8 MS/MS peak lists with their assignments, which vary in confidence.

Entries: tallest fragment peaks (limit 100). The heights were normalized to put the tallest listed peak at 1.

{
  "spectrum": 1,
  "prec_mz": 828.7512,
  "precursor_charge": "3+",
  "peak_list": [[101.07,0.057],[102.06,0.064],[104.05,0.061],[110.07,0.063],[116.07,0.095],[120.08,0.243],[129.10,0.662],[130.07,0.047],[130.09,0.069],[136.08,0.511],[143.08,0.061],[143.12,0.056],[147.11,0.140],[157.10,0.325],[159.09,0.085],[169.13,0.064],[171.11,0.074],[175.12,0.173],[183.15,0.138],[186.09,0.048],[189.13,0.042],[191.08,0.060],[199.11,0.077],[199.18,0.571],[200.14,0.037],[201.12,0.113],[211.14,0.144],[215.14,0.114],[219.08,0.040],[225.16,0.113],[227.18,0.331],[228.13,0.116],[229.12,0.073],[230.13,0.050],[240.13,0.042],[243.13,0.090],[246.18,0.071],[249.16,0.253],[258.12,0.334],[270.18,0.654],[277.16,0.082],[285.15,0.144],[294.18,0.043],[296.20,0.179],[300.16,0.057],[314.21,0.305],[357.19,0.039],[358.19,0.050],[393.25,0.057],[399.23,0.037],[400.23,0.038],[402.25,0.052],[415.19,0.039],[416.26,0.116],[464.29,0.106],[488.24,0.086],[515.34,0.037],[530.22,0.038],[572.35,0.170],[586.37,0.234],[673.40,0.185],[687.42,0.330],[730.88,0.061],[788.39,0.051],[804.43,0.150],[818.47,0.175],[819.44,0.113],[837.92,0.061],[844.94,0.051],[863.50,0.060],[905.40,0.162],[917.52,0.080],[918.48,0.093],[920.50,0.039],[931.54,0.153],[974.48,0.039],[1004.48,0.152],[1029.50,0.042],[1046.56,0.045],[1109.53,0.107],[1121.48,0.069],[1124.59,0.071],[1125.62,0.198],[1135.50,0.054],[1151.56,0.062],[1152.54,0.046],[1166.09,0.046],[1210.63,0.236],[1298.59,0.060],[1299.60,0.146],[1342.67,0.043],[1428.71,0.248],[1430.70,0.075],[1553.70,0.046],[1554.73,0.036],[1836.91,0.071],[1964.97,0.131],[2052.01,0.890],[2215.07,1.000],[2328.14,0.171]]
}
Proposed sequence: no peptide assigned
Neutral mass: 2483.232 Da

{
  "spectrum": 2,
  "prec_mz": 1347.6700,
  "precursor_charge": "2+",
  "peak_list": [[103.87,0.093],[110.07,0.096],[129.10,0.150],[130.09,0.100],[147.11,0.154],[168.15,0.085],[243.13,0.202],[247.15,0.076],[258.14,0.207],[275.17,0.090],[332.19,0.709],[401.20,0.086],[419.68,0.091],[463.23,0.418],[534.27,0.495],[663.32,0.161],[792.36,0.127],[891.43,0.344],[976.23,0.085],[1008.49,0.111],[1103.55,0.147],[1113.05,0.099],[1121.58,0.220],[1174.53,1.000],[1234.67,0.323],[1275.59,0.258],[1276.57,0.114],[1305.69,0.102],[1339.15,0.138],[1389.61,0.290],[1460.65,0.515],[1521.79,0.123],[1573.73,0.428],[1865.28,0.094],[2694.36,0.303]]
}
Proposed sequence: ELLN[+0.9840]TLADHLLANTPADVEEAMGQK (75%)
Neutral mass: 2693.325 Da
Peak assignments:
| m/z | ion |
|---|---|
| 147.11 | y_1 |
| 275.17 | y_2 |
| 332.19 | y_3 |
| 463.23 | y_4 |
| 534.27 | y_5 |
| 663.32 | y_6 |
| 792.36 | y_7 |
| 891.43 | y_8 |
| 1174.53 | y_11 |
| 1275.59 | y_12 |
| 1389.61 | y_13 |
| 1460.65 | y_14 |
| 1573.73 | y_15 |
| 243.13 | b_2 |
| 1008.49 | b_9 |
| 1121.58 | b_10 |
| 1234.67 | b_11 |
| 1305.69 | b_12 |
| 129.10 | y_1-H2O |
| 130.09 | y_1-NH3 |
| 258.14 | y_2-NH3 |
| 1103.55 | y_21-H2O^2 |
| 1339.15 | precursor-NH3^2 |
| 110.07 | imm(H) |

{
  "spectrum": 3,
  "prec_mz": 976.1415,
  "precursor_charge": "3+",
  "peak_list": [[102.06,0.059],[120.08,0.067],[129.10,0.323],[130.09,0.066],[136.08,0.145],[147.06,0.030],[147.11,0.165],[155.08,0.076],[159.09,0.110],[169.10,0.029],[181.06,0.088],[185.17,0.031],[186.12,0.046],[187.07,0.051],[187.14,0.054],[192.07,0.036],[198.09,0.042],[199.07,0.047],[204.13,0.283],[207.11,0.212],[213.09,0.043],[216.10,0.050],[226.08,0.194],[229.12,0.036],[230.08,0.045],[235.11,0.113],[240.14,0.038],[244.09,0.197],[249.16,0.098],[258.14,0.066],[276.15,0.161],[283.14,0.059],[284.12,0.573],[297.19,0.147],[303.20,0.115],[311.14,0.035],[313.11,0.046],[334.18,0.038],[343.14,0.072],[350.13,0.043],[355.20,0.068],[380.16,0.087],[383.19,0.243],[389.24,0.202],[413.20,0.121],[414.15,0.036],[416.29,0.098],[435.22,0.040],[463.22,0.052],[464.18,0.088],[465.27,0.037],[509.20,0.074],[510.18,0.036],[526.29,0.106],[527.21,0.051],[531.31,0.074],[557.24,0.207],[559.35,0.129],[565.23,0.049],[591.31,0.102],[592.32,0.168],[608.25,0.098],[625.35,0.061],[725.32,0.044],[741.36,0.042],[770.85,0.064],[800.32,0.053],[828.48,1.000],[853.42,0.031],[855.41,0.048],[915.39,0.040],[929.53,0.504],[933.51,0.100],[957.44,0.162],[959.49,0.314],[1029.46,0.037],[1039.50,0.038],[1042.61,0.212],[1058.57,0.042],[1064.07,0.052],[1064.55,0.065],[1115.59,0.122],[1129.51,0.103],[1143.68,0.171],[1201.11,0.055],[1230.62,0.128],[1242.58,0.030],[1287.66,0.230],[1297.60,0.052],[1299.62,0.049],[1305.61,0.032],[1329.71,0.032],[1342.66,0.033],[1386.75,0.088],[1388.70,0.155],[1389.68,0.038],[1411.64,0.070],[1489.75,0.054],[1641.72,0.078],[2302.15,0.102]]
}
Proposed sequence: Q[+0.9840]NPGEVC[+71.0371]PAKWEEGGETLTPSLDLVGK (65%); else QN[+0.9840]PGEVC[+71.0371]PAKWEEGGETLTPSLDLVGK (25%)
The peaks do not settle the modification site.
Neutral mass: 2925.403 Da
Peak assignments for the leading candidate:
| m/z | ion |
|---|---|
| 147.11 | y_1 |
| 204.13 | y_2 |
| 303.20 | y_3 |
| 416.29 | y_4 |
| 531.31 | y_5 |
| 828.48 | y_8 |
| 929.53 | y_9 |
| 465.27 | y_9^2 |
| 1042.61 | y_10 |
| 1143.68 | y_11 |
| 1329.71 | y_13 |
| 1386.75 | y_14 |
| 1064.07 | y_20^2 |
| 244.09 | b_2 |
| 527.21 | b_5 |
| 800.32 | b_7 |
| 1411.64 | b_12 |
| 770.85 | b_13^2 |
| 129.10 | y_1-H2O |
| 130.09 | y_1-NH3 |
| 186.12 | y_2-H2O |
| 226.08 | b_2-H2O |
| 380.16 | b_4-H2O |
| 509.20 | b_5-H2O |
| 510.18 | b_5-NH3 |
| 102.06 | a_1 |
| 216.10 | a_2 |
| 284.12 | PGE internal |
| 297.19 | PAK internal |
| 343.14 | C[+71.0371]PA internal |
| 383.19 | PGEV internal |
| 413.20 | PSLD internal |
| 526.29 | PSLDL internal |
| 557.24 | PGEVC[+71.0371] internal |
| 741.36 | PAKWEE internal |
| 159.09 | imm(W) |

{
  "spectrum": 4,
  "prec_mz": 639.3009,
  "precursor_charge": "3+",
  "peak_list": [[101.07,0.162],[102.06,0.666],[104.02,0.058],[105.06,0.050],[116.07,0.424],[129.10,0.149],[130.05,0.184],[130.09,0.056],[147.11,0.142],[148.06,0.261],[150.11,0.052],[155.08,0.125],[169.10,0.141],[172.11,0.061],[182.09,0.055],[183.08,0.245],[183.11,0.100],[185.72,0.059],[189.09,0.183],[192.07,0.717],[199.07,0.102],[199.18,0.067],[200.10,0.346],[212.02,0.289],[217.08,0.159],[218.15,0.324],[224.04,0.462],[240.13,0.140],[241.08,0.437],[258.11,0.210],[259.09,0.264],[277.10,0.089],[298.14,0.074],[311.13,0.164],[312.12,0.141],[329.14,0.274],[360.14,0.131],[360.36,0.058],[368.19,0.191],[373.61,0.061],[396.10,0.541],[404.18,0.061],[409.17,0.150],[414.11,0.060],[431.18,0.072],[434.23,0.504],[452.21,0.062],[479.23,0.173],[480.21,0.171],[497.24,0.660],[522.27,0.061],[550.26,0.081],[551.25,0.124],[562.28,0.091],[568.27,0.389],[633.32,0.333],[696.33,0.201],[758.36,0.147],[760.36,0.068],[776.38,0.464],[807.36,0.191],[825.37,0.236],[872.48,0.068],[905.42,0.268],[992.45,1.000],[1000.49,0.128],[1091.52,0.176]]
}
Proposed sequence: QAEPAAQEVSEE[+14.0157]AQSEAK (90%)
Chemical formula: C78H126N22O34
Share of listed intensity explained: 67%
Cleavages seen: 14 of 17
Neutral mass: 1914.881 Da
Residues whose order the peaks leave open: Q1-A2, P4-A5, S15-E16
Peak assignments:
| m/z | ion |
|---|---|
| 147.11 | y_1 |
| 218.15 | y_2 |
| 434.23 | y_4 |
| 562.28 | y_5 |
| 633.32 | y_6 |
| 776.38 | y_7 |
| 905.42 | y_8 |
| 992.45 | y_9 |
| 1091.52 | y_10 |
| 200.10 | b_2 |
| 329.14 | b_3 |
| 497.24 | b_5 |
| 568.27 | b_6 |
| 696.33 | b_7 |
| 825.37 | b_8 |
| 129.10 | y_1-H2O |
| 130.09 | y_1-NH3 |
| 758.36 | y_7-H2O |
| 182.09 | b_2-H2O |
| 183.08 | b_2-NH3 |
| 311.13 | b_3-H2O |
| 312.12 | b_3-NH3 |
| 409.17 | b_4-NH3 |
| 479.23 | b_5-H2O |
| 480.21 | b_5-NH3 |
| 550.26 | b_6-H2O |
| 551.25 | b_6-NH3 |
| 807.36 | b_8-H2O |
| 101.07 | a_1 |
| 172.11 | a_2 |
| 169.10 | PA internal |
| 189.09 | SE-CO internal |
| 199.07 | SE-H2O internal |
| 217.08 | SE internal |
| 240.13 | PAA internal |
| 258.11 | QE internal |
| 298.14 | AEP internal |
| 360.14 | SEE[+14.0157] internal |
| 368.19 | PAAQ internal |
| 431.18 | SEE[+14.0157]A internal |
| 102.06 | imm(E) |

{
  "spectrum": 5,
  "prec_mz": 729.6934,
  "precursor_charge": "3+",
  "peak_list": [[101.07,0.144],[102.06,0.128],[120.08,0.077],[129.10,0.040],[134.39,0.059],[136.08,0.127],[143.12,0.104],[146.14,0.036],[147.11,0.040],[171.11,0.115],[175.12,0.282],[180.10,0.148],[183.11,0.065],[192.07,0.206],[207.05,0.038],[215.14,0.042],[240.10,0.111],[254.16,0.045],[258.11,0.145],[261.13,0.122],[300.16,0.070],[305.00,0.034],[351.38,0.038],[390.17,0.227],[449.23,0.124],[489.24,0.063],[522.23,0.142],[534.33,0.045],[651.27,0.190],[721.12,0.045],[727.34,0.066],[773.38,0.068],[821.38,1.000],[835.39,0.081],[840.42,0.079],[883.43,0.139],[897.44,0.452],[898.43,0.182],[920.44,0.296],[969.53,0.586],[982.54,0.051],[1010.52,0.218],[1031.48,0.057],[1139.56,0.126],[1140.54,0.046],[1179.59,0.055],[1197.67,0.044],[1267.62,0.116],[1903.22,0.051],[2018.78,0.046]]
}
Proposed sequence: no confident match
Neutral mass: 2186.058 Da

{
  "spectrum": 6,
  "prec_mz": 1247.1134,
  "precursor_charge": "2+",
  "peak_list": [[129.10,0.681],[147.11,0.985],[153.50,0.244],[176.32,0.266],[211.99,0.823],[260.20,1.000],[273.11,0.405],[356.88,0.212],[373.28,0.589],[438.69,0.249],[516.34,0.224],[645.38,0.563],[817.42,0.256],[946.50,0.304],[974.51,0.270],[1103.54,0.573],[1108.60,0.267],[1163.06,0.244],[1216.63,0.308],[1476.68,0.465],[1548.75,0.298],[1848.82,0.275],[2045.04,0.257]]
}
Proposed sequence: RYLAENNIEIEMAEGDEE[+14.0157]LLK (35%)
Neutral mass: 2492.212 Da
Peak assignments:
| m/z | ion |
|---|---|
| 147.11 | y_1 |
| 260.20 | y_2 |
| 373.28 | y_3 |
| 516.34 | y_4 |
| 645.38 | y_5 |
| 817.42 | y_7 |
| 974.51 | b_8 |
| 1103.54 | b_9 |
| 1216.63 | b_10 |
| 1848.82 | b_16 |
| 129.10 | y_1-H2O |
| 273.11 | EE[+14.0157] internal |

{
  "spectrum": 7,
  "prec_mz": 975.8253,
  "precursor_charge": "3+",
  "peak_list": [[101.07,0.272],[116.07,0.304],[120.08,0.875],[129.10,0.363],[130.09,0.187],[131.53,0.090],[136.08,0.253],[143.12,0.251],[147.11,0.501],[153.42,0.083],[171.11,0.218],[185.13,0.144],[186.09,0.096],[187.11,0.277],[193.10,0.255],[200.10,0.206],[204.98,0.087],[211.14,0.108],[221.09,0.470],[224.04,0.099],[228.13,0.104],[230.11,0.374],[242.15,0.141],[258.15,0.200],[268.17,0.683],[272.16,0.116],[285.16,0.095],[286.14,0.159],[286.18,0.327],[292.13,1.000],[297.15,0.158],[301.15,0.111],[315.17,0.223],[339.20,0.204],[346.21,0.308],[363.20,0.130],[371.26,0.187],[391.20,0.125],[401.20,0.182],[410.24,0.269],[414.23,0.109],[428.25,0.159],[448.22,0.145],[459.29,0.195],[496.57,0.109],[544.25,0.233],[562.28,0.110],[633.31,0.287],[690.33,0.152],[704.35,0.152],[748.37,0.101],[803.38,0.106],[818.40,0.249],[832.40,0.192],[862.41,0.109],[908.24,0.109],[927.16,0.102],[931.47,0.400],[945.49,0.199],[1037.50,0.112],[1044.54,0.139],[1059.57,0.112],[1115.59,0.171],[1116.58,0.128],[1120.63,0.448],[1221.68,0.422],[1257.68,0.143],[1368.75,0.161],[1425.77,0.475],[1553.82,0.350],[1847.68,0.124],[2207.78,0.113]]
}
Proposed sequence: GYAVGQFNLNNLEFTQAILQAAE[+14.0157]EE[+14.0157]K (25%); else GYAVGQFNLNNLEFTQAILQAAE[+14.0157]E[+14.0157]EK (10%)
The peaks do not settle the modification site.
Neutral mass: 2924.454 Da
Peak assignments for the leading candidate:
| m/z | ion |
|---|---|
| 147.11 | y_1 |
| 562.28 | y_4 |
| 633.31 | y_5 |
| 704.35 | y_6 |
| 832.40 | y_7 |
| 945.49 | y_8 |
| 1257.68 | y_11 |
| 931.47 | y_16^2 |
| 221.09 | b_2 |
| 292.13 | b_3 |
| 391.20 | b_4 |
| 448.22 | b_5 |
| 129.10 | y_1-H2O |
| 130.09 | y_1-NH3 |
| 272.16 | y_2-H2O |
| 401.20 | y_3-H2O |
| 544.25 | y_4-H2O |
| 193.10 | a_2 |
| 363.20 | a_4 |
| 228.13 | AVG internal |
| 285.16 | VGQ internal |
| 286.14 | AAE[+14.0157] internal |
| 301.15 | TQA internal |
| 414.23 | TQAI internal |
| 101.07 | imm(Q) |
| 120.08 | imm(F) |
| 136.08 | imm(Y) |

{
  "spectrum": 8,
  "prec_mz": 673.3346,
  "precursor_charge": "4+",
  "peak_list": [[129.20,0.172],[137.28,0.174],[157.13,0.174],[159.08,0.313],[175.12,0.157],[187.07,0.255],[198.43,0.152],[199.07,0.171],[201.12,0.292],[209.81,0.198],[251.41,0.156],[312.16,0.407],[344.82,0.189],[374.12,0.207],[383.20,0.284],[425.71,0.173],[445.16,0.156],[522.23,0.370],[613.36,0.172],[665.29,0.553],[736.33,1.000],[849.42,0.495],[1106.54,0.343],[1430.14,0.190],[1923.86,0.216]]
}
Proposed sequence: ESIAQVAAISAADEEVGSLIAE[+14.0157]AM[+15.9949]ER (40%)
Neutral mass: 2689.309 Da
Peak assignments:
| m/z | ion |
|---|---|
| 175.12 | y_1 |
| 522.23 | y_4 |
| 665.29 | y_5 |
| 736.33 | y_6 |
| 849.42 | y_7 |
| 1106.54 | y_10 |
| 199.07 | b_2-H2O |
| 312.16 | b_3-H2O |
| 383.20 | b_4-H2O |
| 159.08 | SA internal |
| 187.07 | AD internal |
| 201.12 | SI internal |
| 374.12 | DEE internal |

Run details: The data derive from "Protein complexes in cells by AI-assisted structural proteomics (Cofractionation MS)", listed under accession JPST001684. Sample source (organism): Bacillus subtilis subsp. subtilis str. 168. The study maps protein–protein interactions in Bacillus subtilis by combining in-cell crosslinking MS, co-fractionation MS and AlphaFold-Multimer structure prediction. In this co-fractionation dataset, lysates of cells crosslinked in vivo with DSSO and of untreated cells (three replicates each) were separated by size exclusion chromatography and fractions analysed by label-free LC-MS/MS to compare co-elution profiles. Digestion of the proteins employed trypsin. Tandem mass spectra were obtained on Q Exactive.